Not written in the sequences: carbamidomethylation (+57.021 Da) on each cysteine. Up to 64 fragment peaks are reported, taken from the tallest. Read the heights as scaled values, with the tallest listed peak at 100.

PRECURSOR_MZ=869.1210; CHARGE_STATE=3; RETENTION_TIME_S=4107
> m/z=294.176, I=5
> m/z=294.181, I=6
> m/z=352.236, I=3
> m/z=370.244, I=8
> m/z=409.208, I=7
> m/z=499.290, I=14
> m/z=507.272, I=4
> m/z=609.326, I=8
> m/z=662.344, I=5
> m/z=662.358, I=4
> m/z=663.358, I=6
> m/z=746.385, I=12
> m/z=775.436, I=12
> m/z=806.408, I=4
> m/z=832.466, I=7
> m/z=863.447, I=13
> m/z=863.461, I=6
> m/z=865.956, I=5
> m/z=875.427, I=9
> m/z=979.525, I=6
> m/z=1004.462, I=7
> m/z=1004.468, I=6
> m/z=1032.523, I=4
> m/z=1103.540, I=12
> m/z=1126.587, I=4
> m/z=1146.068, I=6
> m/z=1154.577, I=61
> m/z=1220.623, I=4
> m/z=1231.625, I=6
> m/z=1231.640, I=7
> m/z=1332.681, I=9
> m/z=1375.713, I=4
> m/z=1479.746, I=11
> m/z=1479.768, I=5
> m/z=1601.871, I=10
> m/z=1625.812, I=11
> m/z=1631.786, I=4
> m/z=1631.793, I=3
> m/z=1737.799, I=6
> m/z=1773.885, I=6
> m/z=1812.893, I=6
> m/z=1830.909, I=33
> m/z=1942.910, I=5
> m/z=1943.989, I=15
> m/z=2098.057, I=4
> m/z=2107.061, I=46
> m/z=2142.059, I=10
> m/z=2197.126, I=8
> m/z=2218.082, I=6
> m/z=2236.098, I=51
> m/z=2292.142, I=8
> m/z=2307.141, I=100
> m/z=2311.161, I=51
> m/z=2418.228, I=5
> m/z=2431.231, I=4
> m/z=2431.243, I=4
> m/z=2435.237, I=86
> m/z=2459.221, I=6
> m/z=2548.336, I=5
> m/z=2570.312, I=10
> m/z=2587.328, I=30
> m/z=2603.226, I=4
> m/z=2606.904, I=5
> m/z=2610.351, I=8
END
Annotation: {"y2": 294.181, "b4-H2O": 352.236, "b4": 370.244, "y3": 409.208, "b5": 499.290, "y5": 609.326, "b6": 662.344, "y6": 746.385, "b7": 775.436, "b8": 832.466, "precursor-NH3^3+": 863.447, "b15^2+": 865.956, "y7": 875.427, "b9": 979.525, "y8": 1004.468, "y9": 1103.540, "b10": 1126.587, "y10": 1231.625, "y11": 1332.681, "y12": 1479.746, "b14": 1601.871, "y14": 1773.885, "y15-H2O": 1812.893, "y15": 1830.909, "y16": 1943.989, "b18": 2098.057, "y17": 2107.061, "b19": 2197.126, "y18-H2O": 2218.082, "y18": 2236.098, "y19": 2307.141, "y20-NH3": 2418.228, "a21": 2431.231, "y20": 2435.237, "b21": 2459.221, "y21": 2548.336}
Assignment: GLKAEYLGFFFTKVEEHTVDFK, probability 0.99
Modified residues: none | Precursor mass error: +5.7 ppm | Bond coverage: 21 of 21 | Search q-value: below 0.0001 | Source protein: ParA family protein (D1632_00220, A0A3M7LEZ6) | Position in protein: 170-191 | Neutral mass: 2604.341 Da

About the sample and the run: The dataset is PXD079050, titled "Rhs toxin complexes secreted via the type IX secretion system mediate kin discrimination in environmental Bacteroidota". Organism of origin: Chryseobacterium nematophagum. Experimental condition: material: culture supernatant (secreted proteins); time: overnight culture; extract: TCA precipitation. Digestion was done with trypsin. The mass spectrometer was timsTOF HT.